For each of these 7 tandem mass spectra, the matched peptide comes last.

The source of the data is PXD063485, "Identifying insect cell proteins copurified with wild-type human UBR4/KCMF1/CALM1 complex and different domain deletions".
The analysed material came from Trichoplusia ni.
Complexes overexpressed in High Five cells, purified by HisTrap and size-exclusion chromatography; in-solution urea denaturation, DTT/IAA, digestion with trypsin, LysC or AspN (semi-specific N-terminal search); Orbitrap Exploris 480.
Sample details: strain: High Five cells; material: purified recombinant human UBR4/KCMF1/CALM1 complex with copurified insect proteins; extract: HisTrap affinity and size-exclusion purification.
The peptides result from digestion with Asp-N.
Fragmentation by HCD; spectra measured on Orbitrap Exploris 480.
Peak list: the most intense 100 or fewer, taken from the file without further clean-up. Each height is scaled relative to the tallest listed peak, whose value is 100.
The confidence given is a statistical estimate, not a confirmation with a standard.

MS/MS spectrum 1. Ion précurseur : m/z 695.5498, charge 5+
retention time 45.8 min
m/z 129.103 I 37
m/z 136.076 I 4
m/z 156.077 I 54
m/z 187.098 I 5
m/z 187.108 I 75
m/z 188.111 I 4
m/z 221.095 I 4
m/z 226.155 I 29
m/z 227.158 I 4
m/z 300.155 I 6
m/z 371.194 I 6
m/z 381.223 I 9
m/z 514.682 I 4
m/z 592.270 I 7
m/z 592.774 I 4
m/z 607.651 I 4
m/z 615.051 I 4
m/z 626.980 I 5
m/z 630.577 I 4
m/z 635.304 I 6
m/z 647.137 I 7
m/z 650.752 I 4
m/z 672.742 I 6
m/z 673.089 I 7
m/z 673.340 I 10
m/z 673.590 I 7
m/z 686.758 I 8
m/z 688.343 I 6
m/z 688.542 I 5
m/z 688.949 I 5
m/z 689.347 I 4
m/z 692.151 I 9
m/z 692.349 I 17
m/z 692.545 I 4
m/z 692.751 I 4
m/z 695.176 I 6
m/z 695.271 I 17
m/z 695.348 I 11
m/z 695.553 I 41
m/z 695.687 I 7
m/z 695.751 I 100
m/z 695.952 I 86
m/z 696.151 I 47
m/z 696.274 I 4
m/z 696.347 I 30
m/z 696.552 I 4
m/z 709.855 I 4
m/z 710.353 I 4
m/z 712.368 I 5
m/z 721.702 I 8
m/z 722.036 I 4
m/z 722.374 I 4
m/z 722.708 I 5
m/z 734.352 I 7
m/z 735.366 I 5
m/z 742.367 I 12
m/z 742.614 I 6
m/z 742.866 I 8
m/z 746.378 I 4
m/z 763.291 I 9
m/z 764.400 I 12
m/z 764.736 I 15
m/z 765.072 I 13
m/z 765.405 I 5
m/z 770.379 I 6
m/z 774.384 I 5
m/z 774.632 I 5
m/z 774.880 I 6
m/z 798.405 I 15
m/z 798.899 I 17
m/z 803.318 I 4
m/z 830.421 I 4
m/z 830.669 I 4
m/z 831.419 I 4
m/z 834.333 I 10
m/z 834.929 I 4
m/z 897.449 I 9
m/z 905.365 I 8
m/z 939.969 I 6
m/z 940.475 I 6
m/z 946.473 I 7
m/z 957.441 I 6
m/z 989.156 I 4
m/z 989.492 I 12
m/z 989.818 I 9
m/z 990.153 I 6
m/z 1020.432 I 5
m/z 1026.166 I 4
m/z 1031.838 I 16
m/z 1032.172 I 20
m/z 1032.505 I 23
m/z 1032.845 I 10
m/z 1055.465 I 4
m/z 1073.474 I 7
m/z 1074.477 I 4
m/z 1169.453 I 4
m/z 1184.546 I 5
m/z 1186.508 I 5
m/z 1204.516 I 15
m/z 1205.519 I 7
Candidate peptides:
1) DEWRPAERQTPTKPKDNLKPEGDFEQPKH (confidence 99%)
Fragment matches:
156.08 → y1
381.22 → y3
957.44 → y8
592.27 → y10^2+
939.97 → y16^2+
626.98 → y16^3+
635.30 → b10^2+
734.35 → b12^2+
798.41 → b13^2+
607.65 → b15^3+
721.70 → b18^3+
764.40 → b19^3+
989.16 → b25^3+
1031.84 → b26^3+
692.15 → prec-NH3^5+
695.55 → prec^5+
300.16 → internal TPT
592.77 → y10^2+ iso1
692.35 → prec-NH3^5+ iso1
692.55 → prec-NH3^5+ iso2
692.75 → prec-NH3^5+ iso3
695.75 → prec^5+ iso1
695.95 → prec^5+ iso2
696.15 → prec^5+ iso3
722.04 → b18^3+ iso1
722.37 → b18^3+ iso2
722.71 → b18^3+ iso3
764.74 → b19^3+ iso1
765.07 → b19^3+ iso2
765.41 → b19^3+ iso3
798.90 → b13^2+ iso1
940.48 → y16^2+ iso1
989.49 → b25^3+ iso1
989.82 → b25^3+ iso2
990.15 → b25^3+ iso3
1032.17 → b26^3+ iso1
1032.51 → b26^3+ iso2
1032.85 → b26^3+ iso3

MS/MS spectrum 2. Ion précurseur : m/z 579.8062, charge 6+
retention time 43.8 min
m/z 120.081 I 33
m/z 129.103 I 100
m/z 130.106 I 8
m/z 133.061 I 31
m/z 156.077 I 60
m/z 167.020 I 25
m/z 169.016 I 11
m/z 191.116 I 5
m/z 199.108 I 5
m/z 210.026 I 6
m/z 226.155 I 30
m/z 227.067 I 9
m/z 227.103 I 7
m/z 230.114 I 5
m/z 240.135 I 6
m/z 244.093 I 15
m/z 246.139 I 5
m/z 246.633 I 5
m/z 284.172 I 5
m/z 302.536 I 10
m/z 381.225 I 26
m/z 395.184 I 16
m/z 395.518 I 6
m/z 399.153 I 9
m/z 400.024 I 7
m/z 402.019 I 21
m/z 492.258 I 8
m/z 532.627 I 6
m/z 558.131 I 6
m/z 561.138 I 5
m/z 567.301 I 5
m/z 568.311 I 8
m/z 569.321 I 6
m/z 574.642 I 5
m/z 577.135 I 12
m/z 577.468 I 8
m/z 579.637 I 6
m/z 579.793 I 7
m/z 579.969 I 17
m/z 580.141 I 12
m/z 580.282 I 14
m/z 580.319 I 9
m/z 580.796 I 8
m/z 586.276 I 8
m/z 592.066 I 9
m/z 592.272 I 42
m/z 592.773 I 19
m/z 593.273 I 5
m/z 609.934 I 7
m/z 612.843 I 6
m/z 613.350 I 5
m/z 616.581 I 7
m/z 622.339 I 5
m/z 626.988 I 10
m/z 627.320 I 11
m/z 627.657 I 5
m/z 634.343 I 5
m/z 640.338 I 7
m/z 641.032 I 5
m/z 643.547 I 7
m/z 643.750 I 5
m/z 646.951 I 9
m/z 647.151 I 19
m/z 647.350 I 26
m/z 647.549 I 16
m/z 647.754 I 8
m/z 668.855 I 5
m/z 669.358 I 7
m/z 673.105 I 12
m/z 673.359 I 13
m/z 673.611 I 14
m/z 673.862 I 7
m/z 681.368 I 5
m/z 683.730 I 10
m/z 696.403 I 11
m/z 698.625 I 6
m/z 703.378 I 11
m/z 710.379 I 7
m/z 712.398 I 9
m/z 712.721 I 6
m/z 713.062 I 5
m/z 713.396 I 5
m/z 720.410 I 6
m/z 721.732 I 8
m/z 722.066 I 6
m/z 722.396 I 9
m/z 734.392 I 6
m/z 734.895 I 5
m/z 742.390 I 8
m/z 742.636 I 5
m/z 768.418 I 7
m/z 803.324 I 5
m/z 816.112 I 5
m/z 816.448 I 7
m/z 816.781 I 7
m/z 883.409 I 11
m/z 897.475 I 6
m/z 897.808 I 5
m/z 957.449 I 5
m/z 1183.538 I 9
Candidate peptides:
1) DQWRPAEKVTQKKPKDNLKPEGDFEQPKH (confidence 99%)
Fragment matches:
156.08 → y1
284.17 → y2
381.23 → y3
191.12 → y3^2+
957.45 → y8
1183.54 → y10
592.27 → y10^2+
395.18 → y10^3+
626.99 → y16^3+
244.09 → b2
586.28 → b4
883.41 → b7
734.39 → b12^2+
532.63 → b13^3+
721.73 → b18^3+
492.26 → y4-NH3
246.63 → y4-NH3^2+
227.07 → b2-NH3
399.15 → internal PEGD
568.31 → internal PKDNL
696.40 → internal PKDNLK
120.08 → Imm-F
395.52 → y10^3+ iso1
592.77 → y10^2+ iso1
593.27 → y10^2+ iso2
627.32 → y16^3+ iso1
627.66 → y16^3+ iso2
722.07 → b18^3+ iso1
722.40 → b18^3+ iso2
734.90 → b12^2+ iso1

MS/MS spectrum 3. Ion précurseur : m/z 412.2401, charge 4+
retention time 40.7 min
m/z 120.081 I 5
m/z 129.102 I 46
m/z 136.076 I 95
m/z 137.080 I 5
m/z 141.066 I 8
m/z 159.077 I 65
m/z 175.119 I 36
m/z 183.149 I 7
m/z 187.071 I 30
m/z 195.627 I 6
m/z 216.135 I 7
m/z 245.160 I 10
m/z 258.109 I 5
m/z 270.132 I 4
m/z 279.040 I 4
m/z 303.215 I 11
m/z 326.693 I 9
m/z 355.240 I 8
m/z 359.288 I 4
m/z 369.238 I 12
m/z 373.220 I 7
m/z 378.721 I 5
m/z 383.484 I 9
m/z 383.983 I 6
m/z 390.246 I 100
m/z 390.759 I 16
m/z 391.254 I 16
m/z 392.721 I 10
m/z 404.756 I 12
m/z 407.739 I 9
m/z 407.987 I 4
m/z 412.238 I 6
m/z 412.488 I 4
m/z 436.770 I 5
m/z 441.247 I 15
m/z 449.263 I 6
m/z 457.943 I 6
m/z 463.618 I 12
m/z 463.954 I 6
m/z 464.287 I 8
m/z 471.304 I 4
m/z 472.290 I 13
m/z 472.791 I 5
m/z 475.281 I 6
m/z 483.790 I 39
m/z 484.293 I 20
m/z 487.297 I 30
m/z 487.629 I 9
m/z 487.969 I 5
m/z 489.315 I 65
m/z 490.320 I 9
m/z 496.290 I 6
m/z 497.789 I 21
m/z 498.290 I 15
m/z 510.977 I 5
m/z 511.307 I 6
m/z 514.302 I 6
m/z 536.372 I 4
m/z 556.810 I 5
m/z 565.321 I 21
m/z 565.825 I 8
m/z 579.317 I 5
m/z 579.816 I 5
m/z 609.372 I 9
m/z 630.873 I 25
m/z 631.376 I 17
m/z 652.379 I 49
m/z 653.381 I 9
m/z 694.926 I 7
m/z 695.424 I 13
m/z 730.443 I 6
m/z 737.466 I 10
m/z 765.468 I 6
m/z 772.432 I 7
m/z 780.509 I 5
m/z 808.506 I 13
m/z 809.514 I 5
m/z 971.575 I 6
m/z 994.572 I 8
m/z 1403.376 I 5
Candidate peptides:
1) DAAKIREPLYVSKR (confidence 99%)
Fragment matches:
175.12 → y1
303.22 → y2
390.25 → y3
195.63 → y3^2+
489.32 → y4
245.16 → y4^2+
652.38 → y5
326.69 → y5^2+
765.47 → y6
630.87 → y10^2+
694.93 → y11^2+
463.62 → y11^3+
730.44 → y12^2+
487.30 → y12^3+
510.98 → y13^3+
383.48 → y13^4+
187.07 → b2
258.11 → b3
392.72 → b7^2+
441.25 → b8^2+
994.57 → b9
497.79 → b9^2+
579.32 → b10^2+
373.22 → y3-NH3
471.30 → y4-H2O
472.29 → y4-NH3
159.08 → a2
407.74 → prec-H2O^4+
407.99 → prec-NH3^4+
412.24 → prec^4+
216.14 → internal SK
496.29 → internal IREP
136.08 → Imm-Y
137.08 → Imm-Y iso1
412.49 → prec^4+ iso1
463.95 → y11^3+ iso1
464.29 → y11^3+ iso2
487.63 → y12^3+ iso1
490.32 → y4 iso1
498.29 → b9^2+ iso1
511.31 → y13^3+ iso1
579.82 → b10^2+ iso1
631.38 → y10^2+ iso1
653.38 → y5 iso1

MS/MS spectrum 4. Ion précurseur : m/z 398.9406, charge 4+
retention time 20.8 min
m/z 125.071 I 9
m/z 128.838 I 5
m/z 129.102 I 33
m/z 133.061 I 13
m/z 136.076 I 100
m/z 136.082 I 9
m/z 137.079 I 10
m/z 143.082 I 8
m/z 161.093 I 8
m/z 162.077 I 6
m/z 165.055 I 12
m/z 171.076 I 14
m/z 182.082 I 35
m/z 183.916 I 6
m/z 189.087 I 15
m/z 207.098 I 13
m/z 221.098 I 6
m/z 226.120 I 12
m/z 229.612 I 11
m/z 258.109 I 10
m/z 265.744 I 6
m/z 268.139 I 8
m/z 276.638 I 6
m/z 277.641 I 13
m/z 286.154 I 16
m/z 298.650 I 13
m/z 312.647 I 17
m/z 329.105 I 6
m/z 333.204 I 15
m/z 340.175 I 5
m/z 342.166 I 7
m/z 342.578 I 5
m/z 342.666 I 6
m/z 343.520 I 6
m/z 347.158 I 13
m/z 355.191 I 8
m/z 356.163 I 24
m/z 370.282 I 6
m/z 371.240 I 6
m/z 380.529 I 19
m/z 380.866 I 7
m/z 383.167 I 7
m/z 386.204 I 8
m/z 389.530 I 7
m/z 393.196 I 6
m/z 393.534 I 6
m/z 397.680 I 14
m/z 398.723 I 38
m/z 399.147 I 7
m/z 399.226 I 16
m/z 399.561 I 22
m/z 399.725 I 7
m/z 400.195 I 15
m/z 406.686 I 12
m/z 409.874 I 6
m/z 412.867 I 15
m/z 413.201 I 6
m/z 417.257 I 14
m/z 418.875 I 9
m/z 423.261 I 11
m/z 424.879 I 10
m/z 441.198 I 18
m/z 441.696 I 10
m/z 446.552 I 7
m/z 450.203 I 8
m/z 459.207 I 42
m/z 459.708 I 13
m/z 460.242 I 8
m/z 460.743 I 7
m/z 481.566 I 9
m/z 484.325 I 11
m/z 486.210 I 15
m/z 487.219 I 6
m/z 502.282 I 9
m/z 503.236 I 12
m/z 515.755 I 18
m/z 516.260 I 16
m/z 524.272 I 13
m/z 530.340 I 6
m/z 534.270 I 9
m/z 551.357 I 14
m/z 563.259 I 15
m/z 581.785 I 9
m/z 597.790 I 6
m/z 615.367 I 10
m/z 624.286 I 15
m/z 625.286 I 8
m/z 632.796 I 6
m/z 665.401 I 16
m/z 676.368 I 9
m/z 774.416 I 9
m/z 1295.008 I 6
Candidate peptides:
1) DQRYITNRDHSTS (confidence 90%)
Fragment matches:
207.10 → y2
459.21 → y8^2+
515.76 → y9^2+
563.26 → b4
524.27 → b8^2+
581.79 → b9^2+
189.09 → y2-H2O
450.20 → y8-H2O^2+
383.17 → b3-NH3
136.08 → Imm-Y
137.08 → Imm-Y iso1
459.71 → y8^2+ iso1
516.26 → y9^2+ iso1

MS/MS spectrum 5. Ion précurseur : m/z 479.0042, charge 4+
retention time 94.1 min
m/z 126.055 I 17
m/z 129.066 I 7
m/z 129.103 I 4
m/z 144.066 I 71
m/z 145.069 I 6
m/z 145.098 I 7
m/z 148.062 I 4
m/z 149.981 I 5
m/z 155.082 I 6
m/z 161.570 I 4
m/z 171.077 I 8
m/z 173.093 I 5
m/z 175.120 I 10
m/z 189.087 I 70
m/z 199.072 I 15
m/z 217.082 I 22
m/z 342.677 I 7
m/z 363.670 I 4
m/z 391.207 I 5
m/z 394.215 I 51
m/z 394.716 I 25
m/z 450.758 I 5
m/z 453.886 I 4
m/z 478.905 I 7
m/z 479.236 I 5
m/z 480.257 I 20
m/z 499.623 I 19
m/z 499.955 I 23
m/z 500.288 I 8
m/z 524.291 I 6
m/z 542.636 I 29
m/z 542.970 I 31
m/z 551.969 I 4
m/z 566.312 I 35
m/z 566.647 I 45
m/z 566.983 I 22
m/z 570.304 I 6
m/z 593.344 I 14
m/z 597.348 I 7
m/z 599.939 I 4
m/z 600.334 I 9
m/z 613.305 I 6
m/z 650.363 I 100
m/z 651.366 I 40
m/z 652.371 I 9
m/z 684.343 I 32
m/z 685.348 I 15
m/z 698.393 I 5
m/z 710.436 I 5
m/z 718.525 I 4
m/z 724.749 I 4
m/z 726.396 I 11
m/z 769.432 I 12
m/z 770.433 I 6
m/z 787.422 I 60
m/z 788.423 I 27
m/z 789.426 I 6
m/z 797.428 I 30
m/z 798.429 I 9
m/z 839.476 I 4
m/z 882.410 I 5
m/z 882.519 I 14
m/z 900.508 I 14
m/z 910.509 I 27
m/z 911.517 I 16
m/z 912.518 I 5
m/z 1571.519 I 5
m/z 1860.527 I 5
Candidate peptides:
1) DTAEARAANILHGLGFTR (confidence 90%)
Fragment matches:
175.12 → y1
593.34 → y5
650.36 → y6
787.42 → y7
394.22 → y7^2+
900.51 → y8
450.76 → y8^2+
499.62 → y14^3+
542.64 → y15^3+
566.31 → y16^3+
217.08 → b2
199.07 → b2-H2O
882.41 → b9-H2O
189.09 → a2
145.10 → internal TA-CO
155.08 → internal TA-H2O
173.09 → internal TA
394.72 → y7^2+ iso1
499.96 → y14^3+ iso1
500.29 → y14^3+ iso2
542.97 → y15^3+ iso1
566.65 → y16^3+ iso1
566.98 → y16^3+ iso2
651.37 → y6 iso1
652.37 → y6 iso2
788.42 → y7 iso1
789.43 → y7 iso2

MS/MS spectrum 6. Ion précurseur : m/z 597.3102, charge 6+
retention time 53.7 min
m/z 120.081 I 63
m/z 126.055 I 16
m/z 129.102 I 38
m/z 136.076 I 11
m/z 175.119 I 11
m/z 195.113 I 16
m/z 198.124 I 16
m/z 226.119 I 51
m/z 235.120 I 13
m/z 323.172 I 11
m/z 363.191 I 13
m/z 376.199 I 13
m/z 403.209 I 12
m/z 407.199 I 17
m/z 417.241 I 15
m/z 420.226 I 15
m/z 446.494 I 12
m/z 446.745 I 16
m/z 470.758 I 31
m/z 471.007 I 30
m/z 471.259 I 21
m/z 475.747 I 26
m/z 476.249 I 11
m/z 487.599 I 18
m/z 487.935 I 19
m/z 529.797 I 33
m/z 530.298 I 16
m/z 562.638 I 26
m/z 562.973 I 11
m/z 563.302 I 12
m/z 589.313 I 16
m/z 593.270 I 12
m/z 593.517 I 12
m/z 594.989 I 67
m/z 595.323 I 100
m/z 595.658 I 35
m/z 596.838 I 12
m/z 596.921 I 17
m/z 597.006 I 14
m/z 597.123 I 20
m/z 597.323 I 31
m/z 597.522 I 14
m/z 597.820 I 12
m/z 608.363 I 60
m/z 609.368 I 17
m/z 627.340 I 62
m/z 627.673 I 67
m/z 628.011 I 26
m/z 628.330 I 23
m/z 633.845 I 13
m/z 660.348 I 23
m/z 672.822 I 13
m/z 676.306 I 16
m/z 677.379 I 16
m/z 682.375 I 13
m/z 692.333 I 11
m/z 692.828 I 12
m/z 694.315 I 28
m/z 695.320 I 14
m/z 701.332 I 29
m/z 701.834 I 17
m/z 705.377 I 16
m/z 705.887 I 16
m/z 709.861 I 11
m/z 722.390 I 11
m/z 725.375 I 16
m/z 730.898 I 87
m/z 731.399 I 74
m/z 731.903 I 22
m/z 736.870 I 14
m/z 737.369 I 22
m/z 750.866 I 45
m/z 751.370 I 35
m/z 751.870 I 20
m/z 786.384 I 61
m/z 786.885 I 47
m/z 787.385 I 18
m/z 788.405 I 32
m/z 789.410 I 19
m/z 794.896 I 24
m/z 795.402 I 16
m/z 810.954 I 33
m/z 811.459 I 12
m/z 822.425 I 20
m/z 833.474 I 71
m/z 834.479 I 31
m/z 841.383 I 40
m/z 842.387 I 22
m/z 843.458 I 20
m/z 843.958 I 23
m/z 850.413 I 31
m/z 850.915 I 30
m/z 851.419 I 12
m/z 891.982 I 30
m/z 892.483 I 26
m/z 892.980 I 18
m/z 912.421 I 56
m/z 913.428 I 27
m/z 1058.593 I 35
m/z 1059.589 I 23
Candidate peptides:
1) DYRSATFAPPHTGVAQPPPQPPHAPQPQPHAKR (confidence 99%)
Fragment matches:
175.12 → y1
608.36 → y5
833.47 → y7
417.24 → y7^2+
1058.59 → y9
529.80 → y9^2+
633.85 → y11^2+
682.38 → y12^2+
730.90 → y13^2+
487.60 → y13^3+
843.46 → y15^2+
562.64 → y15^3+
891.98 → y16^2+
594.99 → y16^3+
627.34 → y17^3+
593.27 → b5
694.32 → b6
841.38 → b7
912.42 → b8
672.82 → b12^2+
701.33 → b13^2+
750.87 → b14^2+
786.38 → b15^2+
850.41 → b16^2+
722.39 → y13-NH3^2+
676.31 → b6-H2O
692.33 → b13-H2O^2+
195.11 → internal PP
198.12 → internal QP-CO
226.12 → internal QP
235.12 → internal PH
323.17 → internal QPP
403.21 → internal APPH
420.23 → internal QPPP
589.31 → internal PPHTGV
120.08 → Imm-F
136.08 → Imm-Y
487.94 → y13^3+ iso1
530.30 → y9^2+ iso1
562.97 → y15^3+ iso1
563.30 → y15^3+ iso2
595.32 → y16^3+ iso1
595.66 → y16^3+ iso2
609.37 → y5 iso1
627.67 → y17^3+ iso1
628.01 → y17^3+ iso2
695.32 → b6 iso1
701.83 → b13^2+ iso1
731.40 → y13^2+ iso1
731.90 → y13^2+ iso2
751.37 → b14^2+ iso1
751.87 → b14^2+ iso2
786.89 → b15^2+ iso1
787.39 → b15^2+ iso2
834.48 → y7 iso1
842.39 → b7 iso1
843.96 → y15^2+ iso1
850.92 → b16^2+ iso1
851.42 → b16^2+ iso2
892.48 → y16^2+ iso1
892.98 → y16^2+ iso2
913.43 → b8 iso1
1059.59 → y9 iso1

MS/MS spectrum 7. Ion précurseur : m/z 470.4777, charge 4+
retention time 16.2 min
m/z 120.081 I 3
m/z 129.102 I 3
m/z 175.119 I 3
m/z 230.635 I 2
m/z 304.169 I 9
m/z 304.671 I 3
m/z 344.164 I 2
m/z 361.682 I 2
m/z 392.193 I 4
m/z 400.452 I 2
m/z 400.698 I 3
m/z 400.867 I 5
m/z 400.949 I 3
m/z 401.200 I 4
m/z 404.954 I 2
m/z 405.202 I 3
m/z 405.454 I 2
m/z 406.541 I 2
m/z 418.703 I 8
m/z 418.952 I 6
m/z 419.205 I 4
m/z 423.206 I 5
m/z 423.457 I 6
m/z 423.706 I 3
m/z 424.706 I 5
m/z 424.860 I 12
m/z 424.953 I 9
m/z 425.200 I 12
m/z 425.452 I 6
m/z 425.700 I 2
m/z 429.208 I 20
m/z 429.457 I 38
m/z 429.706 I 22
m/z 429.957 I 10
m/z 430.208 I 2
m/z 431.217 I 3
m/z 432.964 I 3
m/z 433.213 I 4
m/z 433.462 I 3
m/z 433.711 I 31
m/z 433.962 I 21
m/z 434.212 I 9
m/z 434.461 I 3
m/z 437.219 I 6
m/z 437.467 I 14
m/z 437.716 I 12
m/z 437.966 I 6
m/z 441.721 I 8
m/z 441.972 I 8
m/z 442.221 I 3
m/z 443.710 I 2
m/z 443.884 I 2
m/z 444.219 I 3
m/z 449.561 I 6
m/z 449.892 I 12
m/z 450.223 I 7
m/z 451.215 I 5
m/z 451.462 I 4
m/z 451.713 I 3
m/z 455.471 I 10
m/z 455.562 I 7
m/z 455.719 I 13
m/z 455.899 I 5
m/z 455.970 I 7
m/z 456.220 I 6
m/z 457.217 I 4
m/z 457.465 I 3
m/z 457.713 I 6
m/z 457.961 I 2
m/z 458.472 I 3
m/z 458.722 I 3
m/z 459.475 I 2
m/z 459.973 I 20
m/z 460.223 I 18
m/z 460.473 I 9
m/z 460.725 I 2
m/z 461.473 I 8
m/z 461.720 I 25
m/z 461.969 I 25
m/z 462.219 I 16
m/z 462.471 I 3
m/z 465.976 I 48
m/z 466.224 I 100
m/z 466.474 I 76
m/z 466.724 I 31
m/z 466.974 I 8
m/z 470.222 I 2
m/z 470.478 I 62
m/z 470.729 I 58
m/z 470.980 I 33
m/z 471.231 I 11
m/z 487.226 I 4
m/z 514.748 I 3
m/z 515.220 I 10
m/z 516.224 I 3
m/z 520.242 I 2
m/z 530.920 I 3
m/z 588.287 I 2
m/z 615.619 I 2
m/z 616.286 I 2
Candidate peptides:
1) DRNENRERSDRERF (confidence 99%)
Fragment matches:
304.17 → y4^2+
361.68 → y5^2+
405.20 → y6^2+
455.56 → y10^3+
441.72 → y13^4+
515.22 → b4
457.71 → b7^2+
424.86 → b10^3+
433.21 → y3-H2O
487.23 → a4
465.98 → prec-H2O^4+
466.22 → prec-NH3^4+
470.48 → prec^4+
120.08 → Imm-F
304.67 → y4^2+ iso1
441.97 → y13^4+ iso1
442.22 → y13^4+ iso2
455.90 → y10^3+ iso1
466.47 → prec-NH3^4+ iso1
466.72 → prec-NH3^4+ iso2
466.97 → prec-NH3^4+ iso3
470.73 → prec^4+ iso1
470.98 → prec^4+ iso2
471.23 → prec^4+ iso3
516.22 → b4 iso1